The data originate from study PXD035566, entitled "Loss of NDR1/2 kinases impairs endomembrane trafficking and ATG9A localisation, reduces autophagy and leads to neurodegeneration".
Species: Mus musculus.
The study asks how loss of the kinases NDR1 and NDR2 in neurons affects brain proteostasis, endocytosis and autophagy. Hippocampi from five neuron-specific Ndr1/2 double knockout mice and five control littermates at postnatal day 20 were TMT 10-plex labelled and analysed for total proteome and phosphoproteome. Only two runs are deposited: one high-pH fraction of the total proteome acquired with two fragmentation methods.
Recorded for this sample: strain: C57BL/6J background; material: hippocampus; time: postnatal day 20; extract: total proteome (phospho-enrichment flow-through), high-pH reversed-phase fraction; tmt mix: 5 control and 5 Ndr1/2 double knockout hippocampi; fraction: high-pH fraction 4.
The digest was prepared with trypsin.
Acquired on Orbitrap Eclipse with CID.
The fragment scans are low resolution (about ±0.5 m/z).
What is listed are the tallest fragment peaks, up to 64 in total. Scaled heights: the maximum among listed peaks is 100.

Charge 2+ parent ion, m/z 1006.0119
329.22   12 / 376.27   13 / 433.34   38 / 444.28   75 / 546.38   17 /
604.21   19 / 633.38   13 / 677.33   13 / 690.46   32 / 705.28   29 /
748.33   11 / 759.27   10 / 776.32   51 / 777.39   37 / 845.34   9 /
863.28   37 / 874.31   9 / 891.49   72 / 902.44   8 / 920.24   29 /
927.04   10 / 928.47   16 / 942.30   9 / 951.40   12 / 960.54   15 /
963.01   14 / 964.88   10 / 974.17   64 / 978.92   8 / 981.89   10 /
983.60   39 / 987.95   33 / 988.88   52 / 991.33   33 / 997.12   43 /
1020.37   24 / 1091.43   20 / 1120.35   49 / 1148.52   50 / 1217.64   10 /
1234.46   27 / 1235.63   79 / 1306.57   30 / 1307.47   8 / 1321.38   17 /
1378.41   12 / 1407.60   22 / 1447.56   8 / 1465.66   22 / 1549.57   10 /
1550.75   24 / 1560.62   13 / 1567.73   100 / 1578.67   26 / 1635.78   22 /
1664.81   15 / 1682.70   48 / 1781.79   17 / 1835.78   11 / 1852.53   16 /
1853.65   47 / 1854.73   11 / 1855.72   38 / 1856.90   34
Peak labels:
376.27,y(1) +K[TMT6plex]
433.34,y(2) +G
633.38,y(4) +SL
690.46,y(5) +G
891.49,y(7) +NS
1020.37,y(8) +E
1091.43,y(9) +A
1148.52,y(10) +G
1235.63,y(11) +S
1306.57,y(12) +A
1407.60,y(13) +T
1567.73,y(14) +C[Carbamidomethyl]
1682.70,y(15) +D
329.22,b(1) +[TMT6plex]-V
444.28,b(2) +D
604.21,b(3) +C[Carbamidomethyl]
705.28,b(4) +T
776.32,b(5) +A
863.28,b(6) +S
920.24,b(7) +G
991.33,b(8) +A
1120.35,b(9) +E
1234.46,b(10) +N
1321.38,b(11) +S
1378.41,b(12) +G
1465.66,b(13) +S
1578.67,b(14) +L
1635.78,b(15) +G
874.31,y(7)-NH3
845.34,b(6)-H2O
902.44,b(7)-H2O
1447.56,b(13)-H2O
1560.62,b(14)-H2O
677.33,a(4)
748.33,a(5)
546.38,y(3) or y(9)²⁺
759.27,b(5)-NH3 or y(6)-H2O
1550.75,y(14)-NH3 or a(14)
997.12,precursor-H2O²⁺
1307.47,y(12)+i
Interpretation: [TMT6plex]-VDC[Carbamidomethyl]TASGAENSGSLGK[TMT6plex]
Conf.: firm
Modified residues: a TMT 6/10/11-plex tag on the N-terminus, carbamidomethylation on C3 and a TMT 6/10/11-plex tag on K16; Calculated mass: 2010.0094 Da; Intensity explained: 69%; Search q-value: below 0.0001; From protein: G protein-regulated inducer of neurite outgrowth 1 (Gprin1, Q3UNH4); Residues: 154-169; Species: Mus musculus; Precursor neutral mass: 2010.009 Da; Stretches of unproven order: none